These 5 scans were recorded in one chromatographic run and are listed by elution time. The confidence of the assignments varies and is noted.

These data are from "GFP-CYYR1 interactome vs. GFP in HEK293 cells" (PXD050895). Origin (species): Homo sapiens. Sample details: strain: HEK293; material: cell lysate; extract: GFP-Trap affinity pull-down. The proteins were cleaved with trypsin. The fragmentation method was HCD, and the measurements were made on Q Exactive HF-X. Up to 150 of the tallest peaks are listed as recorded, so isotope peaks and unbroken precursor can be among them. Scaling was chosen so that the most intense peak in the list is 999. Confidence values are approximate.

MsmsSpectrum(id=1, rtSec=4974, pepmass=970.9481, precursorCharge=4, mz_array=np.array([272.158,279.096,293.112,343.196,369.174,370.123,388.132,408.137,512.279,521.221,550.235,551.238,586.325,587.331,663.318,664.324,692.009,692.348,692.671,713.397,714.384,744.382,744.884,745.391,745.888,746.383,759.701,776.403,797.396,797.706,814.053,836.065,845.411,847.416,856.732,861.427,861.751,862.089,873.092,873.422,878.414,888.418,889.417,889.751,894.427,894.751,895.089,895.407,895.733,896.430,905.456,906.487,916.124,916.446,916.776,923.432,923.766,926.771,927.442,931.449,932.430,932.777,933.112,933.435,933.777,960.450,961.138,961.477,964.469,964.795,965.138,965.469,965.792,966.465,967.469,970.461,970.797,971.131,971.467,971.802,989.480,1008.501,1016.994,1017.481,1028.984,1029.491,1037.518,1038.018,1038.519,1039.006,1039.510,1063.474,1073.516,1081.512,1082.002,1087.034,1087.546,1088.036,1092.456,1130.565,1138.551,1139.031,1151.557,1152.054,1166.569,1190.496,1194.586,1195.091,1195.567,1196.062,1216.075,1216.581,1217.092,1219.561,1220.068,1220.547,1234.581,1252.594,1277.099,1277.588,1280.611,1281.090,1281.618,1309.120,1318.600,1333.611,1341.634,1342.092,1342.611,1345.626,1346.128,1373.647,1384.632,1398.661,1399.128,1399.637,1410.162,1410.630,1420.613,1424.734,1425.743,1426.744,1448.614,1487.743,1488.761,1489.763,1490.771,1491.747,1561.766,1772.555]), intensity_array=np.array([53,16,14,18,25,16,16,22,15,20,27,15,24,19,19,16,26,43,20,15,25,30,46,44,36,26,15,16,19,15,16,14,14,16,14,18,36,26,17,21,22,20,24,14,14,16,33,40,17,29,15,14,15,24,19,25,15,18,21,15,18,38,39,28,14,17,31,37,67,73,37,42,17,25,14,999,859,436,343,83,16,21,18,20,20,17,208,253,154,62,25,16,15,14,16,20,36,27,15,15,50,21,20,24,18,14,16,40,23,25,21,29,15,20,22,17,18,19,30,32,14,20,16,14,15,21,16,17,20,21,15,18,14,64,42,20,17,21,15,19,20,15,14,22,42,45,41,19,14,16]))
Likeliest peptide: SLAAETTEEEEEEEEVPWTQHEFELAQWAFRK picked at isotope +2
Certainty: 90%
Other candidates: none
Identified fragments: b3 (272.158) | b4 (343.196) | y16+++ (692.009) | y16+++ M+1 (692.348) | y13++ (845.411) | y7 (906.487) | b9 (932.430) | b9 M+1 (933.435) | y16-NH3++ (1028.984) | y16-NH3++ M+1 (1029.491) | y16++ (1037.518) | y16++ M+1 (1038.018) | y16++ M+2 (1038.519) | y17++ (1087.034) | y18++ (1151.557) | y18++ M+1 (1152.054) | b11 (1190.496) | y19++ (1216.075) | y19++ M+1 (1216.581) | y19++ M+2 (1217.092) | y20++ (1280.611) | y11 (1424.734) | y11 M+1 (1425.743) | y11 M+2 (1426.744) | y12 (1561.766)

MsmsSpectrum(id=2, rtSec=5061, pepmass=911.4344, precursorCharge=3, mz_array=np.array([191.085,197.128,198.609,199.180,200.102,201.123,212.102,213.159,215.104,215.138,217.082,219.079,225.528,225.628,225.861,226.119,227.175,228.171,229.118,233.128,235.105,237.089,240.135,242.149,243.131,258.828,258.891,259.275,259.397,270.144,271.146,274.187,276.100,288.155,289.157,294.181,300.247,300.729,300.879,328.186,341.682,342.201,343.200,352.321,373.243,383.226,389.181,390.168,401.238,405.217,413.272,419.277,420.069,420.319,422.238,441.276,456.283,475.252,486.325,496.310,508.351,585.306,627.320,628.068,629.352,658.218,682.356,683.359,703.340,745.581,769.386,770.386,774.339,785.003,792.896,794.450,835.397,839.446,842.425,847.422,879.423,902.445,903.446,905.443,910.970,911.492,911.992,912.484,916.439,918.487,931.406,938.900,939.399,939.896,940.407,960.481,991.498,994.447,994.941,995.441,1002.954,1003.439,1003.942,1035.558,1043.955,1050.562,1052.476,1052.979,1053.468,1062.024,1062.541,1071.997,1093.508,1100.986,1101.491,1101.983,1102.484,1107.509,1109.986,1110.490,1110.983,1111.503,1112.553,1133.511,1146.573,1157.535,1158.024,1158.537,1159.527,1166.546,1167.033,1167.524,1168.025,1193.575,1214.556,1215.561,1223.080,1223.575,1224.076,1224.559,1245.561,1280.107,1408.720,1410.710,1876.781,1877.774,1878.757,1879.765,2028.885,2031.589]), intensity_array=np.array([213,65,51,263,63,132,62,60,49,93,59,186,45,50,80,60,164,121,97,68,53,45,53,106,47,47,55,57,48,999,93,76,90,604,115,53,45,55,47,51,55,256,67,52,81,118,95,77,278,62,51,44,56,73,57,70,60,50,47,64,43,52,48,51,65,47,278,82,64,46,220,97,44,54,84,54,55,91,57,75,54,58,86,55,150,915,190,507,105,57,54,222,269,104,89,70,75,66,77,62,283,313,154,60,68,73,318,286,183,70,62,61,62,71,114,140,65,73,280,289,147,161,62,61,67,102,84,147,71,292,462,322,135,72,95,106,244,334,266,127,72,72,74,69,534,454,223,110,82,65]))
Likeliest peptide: SSILLDVKPWDDETD(-h2o)M(ox)AQLEACVR
Certainty: 15%
Other candidates: SSILLDVKPWDDETDM(ox)AQLE(-h2o)ACVR (15%)
These differ only in where the modification sits.
Identified fragments, assuming the first: internal M(ox)A-CO (191.085) | internal IL-CO (199.180) | internal AQ (200.102) | internal SI (201.123) | internal DV (215.104) | internal M(ox)A (219.079) | internal IL (227.175) | internal VK (228.171) | internal LD (229.118) | internal QL (242.149) | b3-H2O (270.144) | b3-H2O M+1 (271.146) | y2 (274.187) | b3 (288.155) | b3 M+1 (289.157) | internal LDV (328.186) | internal LLD (342.201) | internal DVK (343.200) | a4 (373.243) | b4-H2O (383.226) | b4 (401.238) | internal LDVK (456.283) | b5-H2O (496.310) | b6 (629.352) | prec-H2O+++ (905.443) | y16++ (938.900) | y16++ M+1 (939.399) | y16++ M+2 (939.896) | y17-NH3++ (994.447) | y17-NH3++ M+1 (994.941) | y17-NH3++ M+2 (995.441) | y17++ (1002.954) | y18-NH3++ (1043.955) | y18++ (1052.476) | y18++ M+1 (1052.979) | y19-H2O++ (1100.986) | y19-NH3++ (1101.491) | y19-NH3++ M+1 (1101.983) | y19-NH3++ M+2 (1102.484) | y19++ (1109.986) | y19++ M+1 (1110.490) | y19++ M+2 (1110.983) | y10 (1133.511) | y20-H2O++ (1157.535) | y20++ (1166.546) | y21-NH3++ (1214.556) | y21++ (1223.080) | y21++ M+1 (1223.575) | y21++ M+2 (1224.076) | y16 (1876.781) | y16 M+1 (1877.774)

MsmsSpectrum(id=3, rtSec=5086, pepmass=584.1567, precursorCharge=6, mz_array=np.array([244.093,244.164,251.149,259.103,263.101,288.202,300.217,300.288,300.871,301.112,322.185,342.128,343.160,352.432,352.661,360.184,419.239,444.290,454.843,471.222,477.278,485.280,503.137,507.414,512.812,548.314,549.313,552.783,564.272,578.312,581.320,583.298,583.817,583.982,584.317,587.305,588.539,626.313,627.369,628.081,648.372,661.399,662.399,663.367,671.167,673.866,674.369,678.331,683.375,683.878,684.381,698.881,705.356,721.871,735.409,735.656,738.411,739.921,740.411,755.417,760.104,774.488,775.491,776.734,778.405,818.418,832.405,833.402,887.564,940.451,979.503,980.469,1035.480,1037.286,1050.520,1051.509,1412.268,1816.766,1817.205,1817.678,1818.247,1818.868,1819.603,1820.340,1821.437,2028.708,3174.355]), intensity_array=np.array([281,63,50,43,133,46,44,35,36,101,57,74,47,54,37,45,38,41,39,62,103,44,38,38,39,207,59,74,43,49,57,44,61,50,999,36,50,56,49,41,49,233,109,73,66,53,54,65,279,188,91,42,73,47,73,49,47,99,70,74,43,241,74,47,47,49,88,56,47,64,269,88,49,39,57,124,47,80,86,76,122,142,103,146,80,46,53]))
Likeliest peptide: FDNALFHAERAIGIITHILPEDHLLLASSKR picked at isotope +2
Certainty: 90%
Other candidates: none
Identified fragments: b2 (263.101) | internal DNA (301.112) | internal PED (342.128) | y8++ (444.290) | y4 (477.278) | y9++ (512.812) | y5 (548.314) | y5 M+1 (549.313) | y17+++ (648.372) | y6 (661.399) | y6 M+1 (662.399) | y12-H2O++ (674.369) | y12++ (683.375) | y12++ M+1 (683.878) | y12++ M+2 (684.381) | internal PEDHLL (705.356) | b13++ (721.871) | y13++ (739.921) | y7 (774.488) | y7 M+1 (775.491) | b14++ (778.405) | y8 (887.564)

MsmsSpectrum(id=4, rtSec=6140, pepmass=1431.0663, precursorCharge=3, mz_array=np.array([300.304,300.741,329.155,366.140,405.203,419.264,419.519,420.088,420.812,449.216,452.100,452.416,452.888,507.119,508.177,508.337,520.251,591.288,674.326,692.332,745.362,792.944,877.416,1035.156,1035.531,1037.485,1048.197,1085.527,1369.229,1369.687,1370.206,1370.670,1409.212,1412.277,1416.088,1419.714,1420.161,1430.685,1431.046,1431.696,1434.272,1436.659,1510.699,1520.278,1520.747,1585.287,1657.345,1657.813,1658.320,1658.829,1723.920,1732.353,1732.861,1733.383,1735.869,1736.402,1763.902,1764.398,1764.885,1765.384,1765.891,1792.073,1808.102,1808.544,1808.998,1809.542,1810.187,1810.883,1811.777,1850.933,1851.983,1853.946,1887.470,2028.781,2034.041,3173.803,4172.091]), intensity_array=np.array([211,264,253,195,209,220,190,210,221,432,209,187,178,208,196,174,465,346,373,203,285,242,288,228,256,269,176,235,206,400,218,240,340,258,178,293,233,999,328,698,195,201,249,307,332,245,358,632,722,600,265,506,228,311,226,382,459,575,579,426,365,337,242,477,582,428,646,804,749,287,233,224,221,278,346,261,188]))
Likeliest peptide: YVWAATAGGVFQSITPIEIDM(ox)IVGKDREGFFTN(deam)GLTLGAK picked at isotope +1
Certainty: 50%
Other candidates: YVWAATAGGVFQSITPIEIDM(ox)IVGKDREGFFTNGLTLGAK picked at isotope +2 (10%)
Deamidation and a 13C precursor both add about 1 Da.
Identified fragments, assuming the first: b3 (449.216) | b4 (520.251) | b5 (591.288) | b6-H2O (674.326) | b6 (692.332) | b7-H2O (745.362) | b9 (877.416) | y25++ (1369.687) | y28++ (1520.278) | y30++ (1657.813) | y30++ M+1 (1658.320) | y30++ M+2 (1658.829) | y32++ (1735.869)

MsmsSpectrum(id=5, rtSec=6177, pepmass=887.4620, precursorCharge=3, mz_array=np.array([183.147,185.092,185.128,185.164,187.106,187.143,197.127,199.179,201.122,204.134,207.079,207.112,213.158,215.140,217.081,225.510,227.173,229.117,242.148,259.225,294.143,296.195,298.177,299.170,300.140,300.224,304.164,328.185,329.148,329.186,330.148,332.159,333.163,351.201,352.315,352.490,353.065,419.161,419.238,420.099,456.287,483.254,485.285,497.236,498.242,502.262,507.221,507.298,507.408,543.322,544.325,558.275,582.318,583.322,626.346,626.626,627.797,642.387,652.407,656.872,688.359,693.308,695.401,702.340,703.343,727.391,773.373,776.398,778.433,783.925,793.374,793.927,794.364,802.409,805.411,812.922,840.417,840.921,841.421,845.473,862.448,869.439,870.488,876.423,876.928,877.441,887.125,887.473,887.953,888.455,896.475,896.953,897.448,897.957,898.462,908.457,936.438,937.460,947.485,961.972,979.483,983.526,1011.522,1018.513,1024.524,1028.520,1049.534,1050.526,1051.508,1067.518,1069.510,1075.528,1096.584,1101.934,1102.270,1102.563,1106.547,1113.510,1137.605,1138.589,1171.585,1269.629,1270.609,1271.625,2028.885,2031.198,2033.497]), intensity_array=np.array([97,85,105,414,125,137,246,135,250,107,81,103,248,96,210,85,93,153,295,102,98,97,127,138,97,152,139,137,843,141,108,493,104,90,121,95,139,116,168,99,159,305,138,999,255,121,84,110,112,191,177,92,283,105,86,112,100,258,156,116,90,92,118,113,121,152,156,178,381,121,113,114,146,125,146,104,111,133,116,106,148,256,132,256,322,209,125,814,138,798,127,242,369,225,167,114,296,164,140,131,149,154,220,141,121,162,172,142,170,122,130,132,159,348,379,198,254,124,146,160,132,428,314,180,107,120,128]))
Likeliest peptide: MKEIAEAYLGYPVTNAVITVPAYF
Certainty: 90%
Other candidates: none
Identified fragments: y2 (329.148) | internal PAY (332.159) | internal PAY M+1 (333.163) | internal PVTNA (483.254) | y4 (497.236) | y4 M+1 (498.242) | b4 (502.262) | internal PVTNAV (582.318) | internal PVTNAV M+1 (583.322) | b6 (702.340) | b7 (773.373) | b15++ (840.921) | b15++ M+1 (841.421) | b16++ (876.423) | b16++ M+1 (876.928) | b8 (936.438) | b19-NH3++ (1024.524) | b9 (1049.534) | b10 (1106.547) | b11 (1269.629)